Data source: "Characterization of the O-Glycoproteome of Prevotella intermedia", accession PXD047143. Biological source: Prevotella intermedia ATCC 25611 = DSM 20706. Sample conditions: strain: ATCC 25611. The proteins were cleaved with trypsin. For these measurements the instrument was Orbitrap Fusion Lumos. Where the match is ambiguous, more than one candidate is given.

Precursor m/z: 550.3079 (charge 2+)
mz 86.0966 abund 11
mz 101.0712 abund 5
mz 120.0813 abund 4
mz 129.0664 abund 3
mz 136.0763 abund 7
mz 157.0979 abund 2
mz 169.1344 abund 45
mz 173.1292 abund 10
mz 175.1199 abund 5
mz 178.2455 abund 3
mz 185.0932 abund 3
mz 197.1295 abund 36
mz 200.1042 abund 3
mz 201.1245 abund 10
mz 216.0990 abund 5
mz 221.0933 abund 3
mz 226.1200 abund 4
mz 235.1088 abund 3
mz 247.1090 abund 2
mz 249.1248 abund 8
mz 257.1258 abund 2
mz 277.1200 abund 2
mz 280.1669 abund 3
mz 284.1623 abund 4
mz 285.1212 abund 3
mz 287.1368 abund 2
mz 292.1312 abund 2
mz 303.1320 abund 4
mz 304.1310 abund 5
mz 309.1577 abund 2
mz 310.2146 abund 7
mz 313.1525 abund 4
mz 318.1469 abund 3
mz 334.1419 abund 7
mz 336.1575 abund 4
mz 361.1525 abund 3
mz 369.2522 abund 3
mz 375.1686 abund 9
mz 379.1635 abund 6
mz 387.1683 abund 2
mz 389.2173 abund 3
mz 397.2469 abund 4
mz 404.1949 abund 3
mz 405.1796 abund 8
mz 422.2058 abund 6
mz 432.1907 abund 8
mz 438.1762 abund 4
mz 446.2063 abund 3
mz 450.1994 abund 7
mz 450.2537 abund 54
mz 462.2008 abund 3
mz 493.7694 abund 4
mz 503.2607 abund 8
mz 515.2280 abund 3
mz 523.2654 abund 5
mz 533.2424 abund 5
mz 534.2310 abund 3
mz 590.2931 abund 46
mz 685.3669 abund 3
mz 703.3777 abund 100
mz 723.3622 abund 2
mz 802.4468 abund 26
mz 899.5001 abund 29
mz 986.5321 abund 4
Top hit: LSPVLSNE(me)AR (90%)
Chemical formula: C47H82N14O16
Calculated monoisotopic mass: 1098.6033 Da
Error: -1.9 ppm
Explained intensity: 71%
Backbone bonds with an ion: 8 of 9
Order not fixed by the main ion series: E8-A9
What each peak is: {"y1": 175.1199, "y3": 389.2173, "y4": 503.2607, "y5": 590.2931, "y6": 703.3777, "y7": 802.4468, "y8": 899.5001, "y8^2": 450.2537, "y9": 986.5321, "y9^2": 493.7694, "b2": 201.1245, "b4": 397.2469, "y5-NH3^2": 287.1368, "y6-H2O": 685.3669, "b3-H2O": 280.1669, "a2": 173.1292, "a4": 369.2522, "SP-CO internal": 157.0979, "PV-CO internal": 169.1344, "SP internal": 185.0932, "PV internal": 197.1295, "SPV internal": 284.1623, "PVL internal": 310.2146, "imm L/I": 86.0966}